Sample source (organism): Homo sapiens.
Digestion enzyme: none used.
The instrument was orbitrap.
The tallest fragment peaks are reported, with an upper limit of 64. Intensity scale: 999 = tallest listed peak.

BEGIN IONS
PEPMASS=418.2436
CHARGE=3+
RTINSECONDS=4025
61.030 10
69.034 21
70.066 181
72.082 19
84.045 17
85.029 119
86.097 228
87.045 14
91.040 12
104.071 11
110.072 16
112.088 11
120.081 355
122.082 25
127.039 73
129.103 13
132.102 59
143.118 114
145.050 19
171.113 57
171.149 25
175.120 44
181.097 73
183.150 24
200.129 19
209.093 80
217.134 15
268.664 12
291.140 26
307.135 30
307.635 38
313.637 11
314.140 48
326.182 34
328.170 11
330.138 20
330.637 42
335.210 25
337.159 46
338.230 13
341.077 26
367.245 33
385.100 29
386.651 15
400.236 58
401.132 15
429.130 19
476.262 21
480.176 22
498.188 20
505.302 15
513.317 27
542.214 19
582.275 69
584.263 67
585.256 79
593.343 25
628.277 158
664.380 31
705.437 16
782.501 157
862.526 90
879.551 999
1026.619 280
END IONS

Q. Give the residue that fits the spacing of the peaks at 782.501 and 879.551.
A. The gap equals 97.050 and corresponds to proline (P), which has a residue mass of 97.053.

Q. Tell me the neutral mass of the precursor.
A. The value is 1251.709 Da, the product of (m/z − 1.00728) and 3.

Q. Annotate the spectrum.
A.
| m/z | ion |
|---|---|
| 175.120 | y1 +R |
| 400.236 | y3 +PQ |
| 513.317 | y4 +L |
| 335.210 | y5(2+) +R |
| 782.501 | y6 +L |
| 879.551 | y7 +P |
| 1026.619 | y8 +F |
| 862.526 | y7-17 |
| 505.302 | y8-17(2+) |
| 209.093 | b2-18 |
| 367.245 | int PLR |
| 705.437 | int PLRLPQ |
| 70.066 | P immonium |
| 84.045 | E-18 immonium |
| 86.097 | L/I immonium |
| 112.088 | R-17 immonium |
| 120.081 | F immonium |

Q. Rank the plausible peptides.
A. EPFPLRLPQR
Confidence: high